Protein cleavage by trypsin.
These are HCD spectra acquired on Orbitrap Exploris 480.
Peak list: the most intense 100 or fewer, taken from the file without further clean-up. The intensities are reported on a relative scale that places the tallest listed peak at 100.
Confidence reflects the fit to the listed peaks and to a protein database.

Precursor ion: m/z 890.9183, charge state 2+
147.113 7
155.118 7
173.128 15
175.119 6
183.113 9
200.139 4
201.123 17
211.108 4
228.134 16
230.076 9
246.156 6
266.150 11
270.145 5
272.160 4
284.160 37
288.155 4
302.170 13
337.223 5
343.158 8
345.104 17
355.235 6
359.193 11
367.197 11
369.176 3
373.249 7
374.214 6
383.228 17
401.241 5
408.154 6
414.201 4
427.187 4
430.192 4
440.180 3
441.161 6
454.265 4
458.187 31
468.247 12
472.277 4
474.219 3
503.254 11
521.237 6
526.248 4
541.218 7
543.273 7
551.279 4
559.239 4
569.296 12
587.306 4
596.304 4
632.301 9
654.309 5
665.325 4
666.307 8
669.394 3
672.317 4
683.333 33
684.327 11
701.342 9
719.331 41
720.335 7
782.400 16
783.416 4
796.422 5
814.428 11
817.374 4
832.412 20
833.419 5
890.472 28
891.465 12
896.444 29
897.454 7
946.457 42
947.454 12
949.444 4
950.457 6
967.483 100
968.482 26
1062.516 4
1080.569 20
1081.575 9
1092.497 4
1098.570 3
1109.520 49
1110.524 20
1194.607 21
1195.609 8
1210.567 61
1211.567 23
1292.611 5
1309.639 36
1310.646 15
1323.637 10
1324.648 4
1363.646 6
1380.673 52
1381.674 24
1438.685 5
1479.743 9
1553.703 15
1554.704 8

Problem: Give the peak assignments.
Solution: 1210.567 y10, 1109.520 y9, 946.457 y8, 719.331 y6, 458.187 b4, 1211.567 y10 isotope, 832.412 y7, 1110.524 y9 isotope, 345.104 int. NDD, 228.134 b2, 1553.703 y13, 947.454 y8 isotope, 503.254 y4, 1323.637 y11, 632.301 y5, 1554.704 y13 isotope, 343.158 b3, 720.335 y6 isotope, 441.161 b4-17, 175.119 y1, 374.214 y3, 246.156 y2, 1438.685 y12, 654.309 b6-18, 833.419 y7 isotope, 1062.516 b9, 200.139 a2, 430.192 a4, 1324.648 y11 isotope, 672.317 b6, 817.374 b7-18, 211.108 b2-17, 1092.497 y9-17, 440.180 b4-18

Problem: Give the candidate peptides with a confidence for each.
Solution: INDDLTYNLSEEQAR [99%]
Probable second peptide in the scan: LSTVADNIANVNTTGYK [z=2] - 147.113 y1, 201.123 b2, 302.170 b3, 367.197 y3, 401.241 b4, 468.247 y4, 472.277 b5, 569.296 y5, 587.306 b6, 683.333 y6, 701.342 b7, 782.400 y7, 814.428 b8, 896.444 y8, 967.483 y9, 1080.569 y10, 1098.570 b11, 1194.607 y11, 1309.639 y12, 1380.673 y13, 1479.743 y14